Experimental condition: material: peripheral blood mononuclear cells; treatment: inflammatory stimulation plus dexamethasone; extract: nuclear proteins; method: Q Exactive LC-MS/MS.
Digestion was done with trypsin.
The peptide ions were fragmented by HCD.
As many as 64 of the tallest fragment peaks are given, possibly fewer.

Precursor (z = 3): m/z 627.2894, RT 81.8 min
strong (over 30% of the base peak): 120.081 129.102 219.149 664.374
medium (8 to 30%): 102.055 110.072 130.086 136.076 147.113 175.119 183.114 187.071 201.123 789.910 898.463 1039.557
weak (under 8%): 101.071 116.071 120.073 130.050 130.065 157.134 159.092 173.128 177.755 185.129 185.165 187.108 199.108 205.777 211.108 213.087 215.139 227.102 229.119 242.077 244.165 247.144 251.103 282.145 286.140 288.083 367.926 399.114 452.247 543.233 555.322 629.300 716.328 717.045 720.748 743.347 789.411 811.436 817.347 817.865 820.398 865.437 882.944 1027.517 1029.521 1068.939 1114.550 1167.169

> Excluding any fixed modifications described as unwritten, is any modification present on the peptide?
Nope.

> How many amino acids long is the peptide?
Length: 16 residues.

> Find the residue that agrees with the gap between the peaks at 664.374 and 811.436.
Observed difference: 147.062. Matching residue: phenylalanine (F). Residue mass: 147.068.

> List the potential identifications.
#1 FVDSGEMSESFPYRTK [0.95]

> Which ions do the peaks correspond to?
102.055 imm E
116.071 y2-NH3++
120.081 imm F
129.102 y1-H2O+
130.086 y1-NH3+
136.076 imm Y
147.113 y1+
187.071 internal-GE
219.149 a2+
247.144 b2+
664.374 y5+
716.328 y12++
811.436 y6+
817.347 y14++
898.463 y7+
1027.517 y8+
1114.550 y9+

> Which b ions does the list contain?
b2.